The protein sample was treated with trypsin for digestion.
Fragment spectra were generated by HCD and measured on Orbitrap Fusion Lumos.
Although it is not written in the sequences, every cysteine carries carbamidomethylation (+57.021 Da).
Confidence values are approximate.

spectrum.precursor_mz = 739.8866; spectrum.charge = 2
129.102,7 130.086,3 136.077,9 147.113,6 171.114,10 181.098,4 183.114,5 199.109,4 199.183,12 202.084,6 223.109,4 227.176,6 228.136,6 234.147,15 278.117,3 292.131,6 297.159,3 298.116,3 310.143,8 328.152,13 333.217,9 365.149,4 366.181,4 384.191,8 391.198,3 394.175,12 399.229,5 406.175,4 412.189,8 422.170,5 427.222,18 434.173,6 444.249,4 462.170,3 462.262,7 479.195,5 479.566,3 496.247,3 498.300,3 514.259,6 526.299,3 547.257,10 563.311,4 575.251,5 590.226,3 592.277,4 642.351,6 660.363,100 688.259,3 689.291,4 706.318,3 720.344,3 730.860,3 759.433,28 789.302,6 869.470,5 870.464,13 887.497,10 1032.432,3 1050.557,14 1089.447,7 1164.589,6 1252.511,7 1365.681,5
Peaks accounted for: 129.102 -> y1-18, 130.086 -> y1-17, 136.077 -> imm. Y, 147.113 -> y1, 171.114 -> b2, 181.098 -> internal PT-18, 199.109 -> internal PT, 202.084 -> internal SN, 228.136 -> b3, 234.147 -> y2, 278.117 -> internal NY, 292.131 -> internal YQ, 297.159 -> b4-18, 310.143 -> internal PTE-18, 328.152 -> internal PTE, 333.217 -> y3, 365.149 -> internal SNY, 406.175 -> internal NYQ, 412.189 -> b5-17, 422.170 -> internal GSNY, 427.222 -> internal VPTE, 444.249 -> y8(2+), 462.262 -> y4, 514.259 -> internal PTEVS, 563.311 -> y5, 575.251 -> b6-17, 592.277 -> b6, 642.351 -> y6-18, 660.363 -> y6, 720.344 -> b7, 759.433 -> y7, 869.470 -> y8-18, 870.464 -> y8-17, 887.497 -> y8, 1050.557 -> y9, 1164.589 -> y10, 1365.681 -> y13
Possible sequences:
#1 IGGSNYQVPTEVSK - 99%
PTMs: none
Elemental formula: C64H103N17O23
Matched intensity: 73%
Bonds covered: 13 of 13
Observed mass: 1477.759 Da